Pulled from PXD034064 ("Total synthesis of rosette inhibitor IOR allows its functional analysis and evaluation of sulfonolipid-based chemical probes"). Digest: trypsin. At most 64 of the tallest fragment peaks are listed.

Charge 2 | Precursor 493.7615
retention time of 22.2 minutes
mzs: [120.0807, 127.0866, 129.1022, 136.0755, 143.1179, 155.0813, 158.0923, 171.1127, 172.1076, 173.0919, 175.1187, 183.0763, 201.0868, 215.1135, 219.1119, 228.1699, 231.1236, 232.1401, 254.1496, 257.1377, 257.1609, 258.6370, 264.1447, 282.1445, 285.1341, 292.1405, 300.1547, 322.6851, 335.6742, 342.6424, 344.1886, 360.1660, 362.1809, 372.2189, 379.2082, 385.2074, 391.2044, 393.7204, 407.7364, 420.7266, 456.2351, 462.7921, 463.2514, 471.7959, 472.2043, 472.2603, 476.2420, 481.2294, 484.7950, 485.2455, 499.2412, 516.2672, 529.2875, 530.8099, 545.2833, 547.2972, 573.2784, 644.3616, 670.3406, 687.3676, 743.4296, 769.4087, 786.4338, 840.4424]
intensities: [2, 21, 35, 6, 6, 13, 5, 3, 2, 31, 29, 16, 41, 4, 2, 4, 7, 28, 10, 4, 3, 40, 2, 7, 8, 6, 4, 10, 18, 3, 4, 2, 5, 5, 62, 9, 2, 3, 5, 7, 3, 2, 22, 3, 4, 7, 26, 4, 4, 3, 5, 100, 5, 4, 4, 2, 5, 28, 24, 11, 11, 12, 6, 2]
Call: EAVK[Carbamyl]HFGR [90%]
PTMs: carbamylation on K4
Precursor error: -0.9 ppm
Matched intensity: 65%
Bond coverage: 6 of 7
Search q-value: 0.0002
Source protein: Ribosomal protein l18 (PTSG_06513, F2UG10)
Location: 145-152
Neutral mass: 985.508 Da
Fragment annotation: 120.0807 -> imm. F, 143.1179 -> internal AV-28, 158.0923 -> y1-17, 171.1127 -> internal AV, 173.0919 -> a2, 175.1187 -> y1, 183.0763 -> b2-18, 201.0868 -> b2, 215.1135 -> y2-17, 232.1401 -> y2, 257.1377 -> internal HF-28, 258.6370 -> y4^2+, 282.1445 -> b3-18, 285.1341 -> internal HF, 300.1547 -> b3, 335.6742 -> y5-17^2+, 344.1886 -> y5^2+, 362.1809 -> y3-17, 379.2082 -> y3, 385.2074 -> y6-17^2+, 393.7204 -> y6^2+, 420.7266 -> y7-17^2+, 456.2351 -> internal K[Carbamyl]HF, 485.2455 -> precursor-17^2+, 499.2412 -> y4-17, 516.2672 -> y4, 670.3406 -> y5-17, 687.3676 -> y5, 769.4087 -> y6-17, 786.4338 -> y6, 840.4424 -> y7-17